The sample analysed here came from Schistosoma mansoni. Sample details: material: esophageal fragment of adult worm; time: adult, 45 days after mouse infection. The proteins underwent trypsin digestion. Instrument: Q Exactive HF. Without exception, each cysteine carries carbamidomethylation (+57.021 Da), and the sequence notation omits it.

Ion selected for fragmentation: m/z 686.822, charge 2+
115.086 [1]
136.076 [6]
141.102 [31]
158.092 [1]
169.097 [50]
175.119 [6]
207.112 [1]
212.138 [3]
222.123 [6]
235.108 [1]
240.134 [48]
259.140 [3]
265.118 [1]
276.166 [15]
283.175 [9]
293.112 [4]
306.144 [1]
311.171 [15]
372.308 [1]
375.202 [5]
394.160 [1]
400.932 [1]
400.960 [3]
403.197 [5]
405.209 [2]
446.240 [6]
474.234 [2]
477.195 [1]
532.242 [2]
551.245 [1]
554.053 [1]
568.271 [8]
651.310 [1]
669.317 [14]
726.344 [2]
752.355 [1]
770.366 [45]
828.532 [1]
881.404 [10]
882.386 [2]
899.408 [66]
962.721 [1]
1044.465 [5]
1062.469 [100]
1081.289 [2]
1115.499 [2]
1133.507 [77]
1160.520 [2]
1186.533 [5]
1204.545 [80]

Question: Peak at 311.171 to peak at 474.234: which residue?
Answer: The gap comes to 163.063. The residue that fits is tyrosine (Y), residue mass 163.063.

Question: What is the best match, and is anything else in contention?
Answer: APAAYETTYETR
Probability correct: 99%

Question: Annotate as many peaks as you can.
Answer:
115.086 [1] none
136.076 [6] Y immonium
141.102 [31] a2
158.092 [1] y1-NH3
169.097 [50] b2
175.119 [6] y1
207.112 [1] internal AY-CO
212.138 [3] a3
222.123 [6] b3-H2O
235.108 [1] internal AY
240.134 [48] b3
259.140 [3] y2-NH3
265.118 [1] internal TY
276.166 [15] y2
283.175 [9] a4
293.112 [4] internal YE
306.144 [1] internal AAY
311.171 [15] b4
372.308 [1] none
375.202 [5] none
394.160 [1] internal YET
400.932 [1] none
400.960 [3] none
403.197 [5] internal PAAY
405.209 [2] y3
446.240 [6] a5
474.234 [2] b5
477.195 [1] none
532.242 [2] internal PAAYE
551.245 [1] y4-NH3
554.053 [1] none
568.271 [8] y4
651.310 [1] none
669.317 [14] y5
726.344 [2] none
752.355 [1] y6-H2O
770.366 [45] y6
828.532 [1] none
881.404 [10] y7-H2O
882.386 [2] y7-NH3
899.408 [66] y7
962.721 [1] none
1044.465 [5] y8-H2O
1062.469 [100] y8
1081.289 [2] none
1115.499 [2] y9-H2O
1133.507 [77] y9
1160.520 [2] none
1186.533 [5] y10-H2O
1204.545 [80] y10